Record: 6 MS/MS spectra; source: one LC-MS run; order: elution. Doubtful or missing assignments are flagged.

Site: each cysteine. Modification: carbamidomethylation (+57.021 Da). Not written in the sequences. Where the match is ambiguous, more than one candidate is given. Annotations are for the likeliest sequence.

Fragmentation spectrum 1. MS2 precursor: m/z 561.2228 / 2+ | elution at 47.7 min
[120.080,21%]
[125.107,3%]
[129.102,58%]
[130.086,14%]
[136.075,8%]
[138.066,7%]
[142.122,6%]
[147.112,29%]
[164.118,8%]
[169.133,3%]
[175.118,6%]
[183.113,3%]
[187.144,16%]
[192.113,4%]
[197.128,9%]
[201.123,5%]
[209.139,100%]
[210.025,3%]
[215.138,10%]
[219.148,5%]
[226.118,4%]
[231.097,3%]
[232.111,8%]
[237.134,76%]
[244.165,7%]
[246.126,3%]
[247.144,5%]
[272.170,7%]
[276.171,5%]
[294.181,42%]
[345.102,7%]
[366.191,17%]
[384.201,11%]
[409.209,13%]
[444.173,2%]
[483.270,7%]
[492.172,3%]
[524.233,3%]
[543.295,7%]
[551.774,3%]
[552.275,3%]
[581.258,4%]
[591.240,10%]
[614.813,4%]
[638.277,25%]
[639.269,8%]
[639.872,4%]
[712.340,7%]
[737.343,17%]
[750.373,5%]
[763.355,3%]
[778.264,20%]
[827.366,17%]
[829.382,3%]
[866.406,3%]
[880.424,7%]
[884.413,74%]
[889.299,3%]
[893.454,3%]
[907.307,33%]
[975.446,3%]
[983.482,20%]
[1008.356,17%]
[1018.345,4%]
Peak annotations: no assignments
Best candidate: no confident match
Part of the spectrum fits: HVFVGGDDFK [z=2] - 147.11 y1, 237.13 b2, 294.18 y2, 384.20 b3, 409.21 y3, 483.27 b4, 524.23 y4, 581.26 y5, 638.28 y6, 712.34 b7, 737.34 y7, 827.37 b8, 884.41 y8, 983.48 y9

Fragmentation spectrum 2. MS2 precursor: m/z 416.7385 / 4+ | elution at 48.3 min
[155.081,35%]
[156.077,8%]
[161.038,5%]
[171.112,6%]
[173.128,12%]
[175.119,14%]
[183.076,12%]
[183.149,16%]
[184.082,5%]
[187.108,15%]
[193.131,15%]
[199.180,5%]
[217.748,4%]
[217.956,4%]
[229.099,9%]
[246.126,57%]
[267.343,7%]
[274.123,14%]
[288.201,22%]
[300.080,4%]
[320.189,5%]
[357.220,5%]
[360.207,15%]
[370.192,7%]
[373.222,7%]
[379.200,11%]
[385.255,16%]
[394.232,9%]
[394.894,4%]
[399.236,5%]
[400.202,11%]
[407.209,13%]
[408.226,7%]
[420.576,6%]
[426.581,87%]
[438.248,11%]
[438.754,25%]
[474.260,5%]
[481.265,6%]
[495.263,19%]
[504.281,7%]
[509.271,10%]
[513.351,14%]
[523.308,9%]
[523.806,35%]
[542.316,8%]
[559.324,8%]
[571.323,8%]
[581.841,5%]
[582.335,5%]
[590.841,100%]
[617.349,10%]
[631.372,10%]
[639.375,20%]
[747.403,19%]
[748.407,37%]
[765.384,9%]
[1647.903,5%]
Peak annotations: no assignments
Best candidate: no reliable match

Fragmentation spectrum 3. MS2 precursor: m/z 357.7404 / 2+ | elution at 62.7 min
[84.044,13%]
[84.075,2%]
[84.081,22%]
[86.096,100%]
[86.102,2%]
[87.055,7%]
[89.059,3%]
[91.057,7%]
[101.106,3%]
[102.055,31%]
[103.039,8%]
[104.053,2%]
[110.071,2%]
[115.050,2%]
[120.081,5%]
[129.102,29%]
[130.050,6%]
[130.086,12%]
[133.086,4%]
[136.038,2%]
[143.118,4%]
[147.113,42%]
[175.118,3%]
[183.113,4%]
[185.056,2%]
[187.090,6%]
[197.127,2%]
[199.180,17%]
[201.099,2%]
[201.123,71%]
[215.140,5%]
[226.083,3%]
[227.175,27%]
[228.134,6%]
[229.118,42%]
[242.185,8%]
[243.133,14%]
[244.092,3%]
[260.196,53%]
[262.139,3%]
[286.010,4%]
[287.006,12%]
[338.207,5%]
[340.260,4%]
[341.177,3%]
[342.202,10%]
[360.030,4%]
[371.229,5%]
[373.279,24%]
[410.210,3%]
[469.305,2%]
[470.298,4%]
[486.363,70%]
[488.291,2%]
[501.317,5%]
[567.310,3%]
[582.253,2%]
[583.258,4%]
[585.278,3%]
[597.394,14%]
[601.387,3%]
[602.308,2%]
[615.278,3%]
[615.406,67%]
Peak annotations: no assignments
Best candidate: unassigned

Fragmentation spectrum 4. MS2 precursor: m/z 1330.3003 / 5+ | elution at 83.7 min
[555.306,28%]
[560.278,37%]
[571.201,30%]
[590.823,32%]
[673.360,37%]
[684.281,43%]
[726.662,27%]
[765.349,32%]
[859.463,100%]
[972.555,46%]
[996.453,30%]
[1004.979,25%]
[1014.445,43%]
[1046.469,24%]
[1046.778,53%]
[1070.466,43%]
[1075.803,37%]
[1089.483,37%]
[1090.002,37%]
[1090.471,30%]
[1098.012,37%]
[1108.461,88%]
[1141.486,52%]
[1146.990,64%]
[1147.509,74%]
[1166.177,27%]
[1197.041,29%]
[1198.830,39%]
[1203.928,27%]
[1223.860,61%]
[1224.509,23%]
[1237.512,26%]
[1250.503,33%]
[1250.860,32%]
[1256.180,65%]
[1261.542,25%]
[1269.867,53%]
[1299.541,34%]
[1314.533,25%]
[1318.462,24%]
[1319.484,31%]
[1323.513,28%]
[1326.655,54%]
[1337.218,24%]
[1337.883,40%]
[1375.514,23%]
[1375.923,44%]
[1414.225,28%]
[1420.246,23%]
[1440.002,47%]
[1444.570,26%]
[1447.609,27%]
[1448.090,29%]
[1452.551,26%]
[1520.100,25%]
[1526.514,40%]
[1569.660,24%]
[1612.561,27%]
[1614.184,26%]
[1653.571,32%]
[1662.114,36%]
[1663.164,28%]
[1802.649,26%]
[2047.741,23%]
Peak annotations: no assignments
Best candidate: no confident match

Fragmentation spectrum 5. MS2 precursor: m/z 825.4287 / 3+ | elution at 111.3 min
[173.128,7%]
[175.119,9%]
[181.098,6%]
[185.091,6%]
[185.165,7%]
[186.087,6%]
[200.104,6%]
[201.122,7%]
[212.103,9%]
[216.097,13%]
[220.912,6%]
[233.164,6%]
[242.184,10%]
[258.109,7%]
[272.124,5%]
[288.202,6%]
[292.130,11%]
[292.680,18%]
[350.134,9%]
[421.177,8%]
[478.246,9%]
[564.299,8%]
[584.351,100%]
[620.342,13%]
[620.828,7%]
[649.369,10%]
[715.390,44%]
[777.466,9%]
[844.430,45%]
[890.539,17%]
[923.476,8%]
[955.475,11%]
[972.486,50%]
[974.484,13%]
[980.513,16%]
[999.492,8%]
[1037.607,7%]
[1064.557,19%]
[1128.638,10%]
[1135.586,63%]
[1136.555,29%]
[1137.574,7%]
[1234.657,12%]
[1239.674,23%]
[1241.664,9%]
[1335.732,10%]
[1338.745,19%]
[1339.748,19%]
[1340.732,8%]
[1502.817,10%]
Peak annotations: no assignments
Best candidate: no peptide assigned
Part of the spectrum fits: LKPNPNLLFSDVYQEMPAQLR [z=3] - 175.12 y1, 242.18 b2, 288.20 y2, 584.35 y5, 715.39 y6, 777.47 b7, 844.43 y7, 1239.67 b11, 1338.75 b12

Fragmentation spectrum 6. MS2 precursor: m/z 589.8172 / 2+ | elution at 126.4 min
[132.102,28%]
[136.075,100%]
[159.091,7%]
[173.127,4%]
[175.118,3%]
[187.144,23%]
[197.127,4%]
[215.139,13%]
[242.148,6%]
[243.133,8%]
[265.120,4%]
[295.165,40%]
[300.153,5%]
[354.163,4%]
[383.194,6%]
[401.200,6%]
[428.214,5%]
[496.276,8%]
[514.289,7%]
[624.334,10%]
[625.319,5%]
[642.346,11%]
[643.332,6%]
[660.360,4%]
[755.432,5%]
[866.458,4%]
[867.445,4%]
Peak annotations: no assignments
Best candidate: no confident match

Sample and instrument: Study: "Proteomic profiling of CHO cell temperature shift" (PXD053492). In terms of species, the sample is from Cricetulus griseus. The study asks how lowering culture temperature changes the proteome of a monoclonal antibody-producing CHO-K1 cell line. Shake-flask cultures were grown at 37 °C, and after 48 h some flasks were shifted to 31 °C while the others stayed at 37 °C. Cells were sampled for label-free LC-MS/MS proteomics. The protein sample was treated with trypsin for digestion. Spectra were recorded on Orbitrap Eclipse using HCD fragmentation.